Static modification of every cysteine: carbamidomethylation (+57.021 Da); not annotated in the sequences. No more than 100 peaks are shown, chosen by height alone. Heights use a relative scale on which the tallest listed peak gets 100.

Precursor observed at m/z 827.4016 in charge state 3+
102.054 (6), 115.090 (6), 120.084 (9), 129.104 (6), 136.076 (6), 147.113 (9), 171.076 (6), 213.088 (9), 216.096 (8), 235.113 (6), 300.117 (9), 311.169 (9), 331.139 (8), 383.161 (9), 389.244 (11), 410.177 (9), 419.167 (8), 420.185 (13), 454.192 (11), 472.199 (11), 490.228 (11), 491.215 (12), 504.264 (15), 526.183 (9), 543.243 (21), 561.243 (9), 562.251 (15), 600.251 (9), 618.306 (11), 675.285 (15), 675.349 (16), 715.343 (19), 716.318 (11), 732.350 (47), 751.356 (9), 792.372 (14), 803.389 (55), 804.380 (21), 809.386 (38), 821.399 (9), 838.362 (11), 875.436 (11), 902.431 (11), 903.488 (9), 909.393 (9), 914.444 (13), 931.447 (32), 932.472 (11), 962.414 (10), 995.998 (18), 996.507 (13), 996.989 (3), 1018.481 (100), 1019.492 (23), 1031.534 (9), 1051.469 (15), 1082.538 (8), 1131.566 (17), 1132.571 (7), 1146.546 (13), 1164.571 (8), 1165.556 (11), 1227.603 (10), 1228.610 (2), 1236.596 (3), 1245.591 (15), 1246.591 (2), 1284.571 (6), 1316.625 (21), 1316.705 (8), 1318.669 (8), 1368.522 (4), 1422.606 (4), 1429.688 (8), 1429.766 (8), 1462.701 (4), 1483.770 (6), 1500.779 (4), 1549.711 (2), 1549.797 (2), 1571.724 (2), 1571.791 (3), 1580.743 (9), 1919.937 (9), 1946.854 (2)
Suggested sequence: STETAAGGYAAALANLSQANNDLEK
Probability correct: 0.99
Not ruled out: none found
Theoretical neutral mass: 2479.1827 Da; Mass error: +0.1 ppm; Share of listed intensity explained: 58%; Backbone bonds with an ion: 19 of 24; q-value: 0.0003; Neutral mass: 2479.183 Da; Order not shown by the fragments: S1-T2, E3-A5, L23-E24
Peak labels:
- y1, 147.113
- y3, 389.244
- y4, 504.264
- y5, 618.306
- y6, 732.350
- y7, 803.389
- y8, 931.447
- y9, 1018.481
- y10, 1131.566
- y11, 1245.591
- y12, 1316.625
- y14, 1500.779
- y15, 1571.791
- y19, 1919.937
- y20++, 995.998
- y23++, 1146.546
- b6, 561.243
- b8, 675.285
- b9, 838.362
- b10, 909.393
- b12, 1051.469
- b13, 1164.571
- b16, 1462.701
- y11-H2O, 1227.603
- b2-H2O, 171.076
- b3-H2O, 300.117
- b5-H2O, 472.199
- b6-H2O, 543.243
- b7-H2O, 600.251
- b11-H2O, 962.414
- precursor-H2O+++, 821.399
- internal-SQ, 216.096
- imm. E, 102.054
- imm. Y, 136.076
- y20++ 13C, 996.507
- y9 13C, 1019.492
- y10 13C, 1132.571
- y11-H2O 13C, 1228.610
- y11 13C, 1246.591

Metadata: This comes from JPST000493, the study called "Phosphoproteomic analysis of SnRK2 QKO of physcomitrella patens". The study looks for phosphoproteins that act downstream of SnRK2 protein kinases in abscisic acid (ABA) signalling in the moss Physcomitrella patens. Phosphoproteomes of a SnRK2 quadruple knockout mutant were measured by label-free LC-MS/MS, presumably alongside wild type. Sample conditions: organism: Physcomitrella patens. Protein digestion was performed with trypsin. Acquired on TripleTOF 5600.